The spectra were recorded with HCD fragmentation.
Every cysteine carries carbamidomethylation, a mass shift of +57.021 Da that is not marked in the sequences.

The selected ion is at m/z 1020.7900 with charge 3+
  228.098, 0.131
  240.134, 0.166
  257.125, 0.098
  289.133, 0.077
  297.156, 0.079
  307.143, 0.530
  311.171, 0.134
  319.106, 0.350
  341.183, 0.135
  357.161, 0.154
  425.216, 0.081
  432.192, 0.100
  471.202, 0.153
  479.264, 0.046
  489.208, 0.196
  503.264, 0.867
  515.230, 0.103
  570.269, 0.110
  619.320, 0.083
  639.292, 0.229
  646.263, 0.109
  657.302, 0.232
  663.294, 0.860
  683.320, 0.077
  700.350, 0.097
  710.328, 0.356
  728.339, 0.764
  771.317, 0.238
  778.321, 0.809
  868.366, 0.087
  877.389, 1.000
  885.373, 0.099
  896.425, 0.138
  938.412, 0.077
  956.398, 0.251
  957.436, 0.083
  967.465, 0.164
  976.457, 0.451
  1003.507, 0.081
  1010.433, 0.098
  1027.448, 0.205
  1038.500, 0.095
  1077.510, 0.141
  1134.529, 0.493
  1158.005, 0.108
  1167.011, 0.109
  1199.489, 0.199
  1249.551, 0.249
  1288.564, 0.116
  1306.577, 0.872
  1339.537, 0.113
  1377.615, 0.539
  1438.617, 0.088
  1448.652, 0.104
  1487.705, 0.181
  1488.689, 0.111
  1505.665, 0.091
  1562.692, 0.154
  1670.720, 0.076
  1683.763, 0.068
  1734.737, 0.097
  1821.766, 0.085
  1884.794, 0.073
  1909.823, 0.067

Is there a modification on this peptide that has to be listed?
Negative.

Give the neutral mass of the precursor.
A neutral mass of 3059.348 Da follows from (m/z − 1.00728) × 3.

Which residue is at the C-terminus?
The residue is lysine (K).

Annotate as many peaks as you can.
307.143 (y2 +CK); 503.264 (y4 +PV); 663.294 (y5 +C); 778.321 (y6 +D); 877.389 (y7 +V); 976.457 (y8 +V); 1077.510 (y9 +T); 1134.529 (y10 +G); 1249.551 (y11 +D); 1306.577 (y12 +G); 1377.615 (y13 +A); 1448.652 (y14 +A); 1505.665 (y15 +G); 1562.692 (y16 +G); 1734.737 (y18 +GD); 1821.766 (y19 +S); 1167.011 (y25²⁺); 319.106 (b3 +SAC); 432.192 (b4 +L); 489.208 (b5 +G); 657.302 (b7 +PA); 728.339 (b8 +A); 896.425 (b10 +PA); 967.465 (b11 +A); 1038.500 (b12 +A); 289.133 (y2-H2O); 646.263 (y5-NH3); 1288.564 (y12-H2O); 1158.005 (y25-H2O²⁺); 471.202 (b5-H2O); 639.292 (b7-H2O); 710.328 (b8-H2O); 240.134 (PAA internal); 257.125 (AAN internal); 297.156 (GPAA internal); 311.171 (AAPA internal); 357.161 (CPV internal); 425.216 (PAAAN internal); 479.264 (PAAPAA internal)

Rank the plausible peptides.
{"SACLGPAAPAAANSSGDGGAAGDGTVVDCPVCK": "99%"}

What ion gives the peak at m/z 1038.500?
m/z 1038.500 is due to b12, that is, the first 12 residues (SACLGPAAPAAA), charge 1+.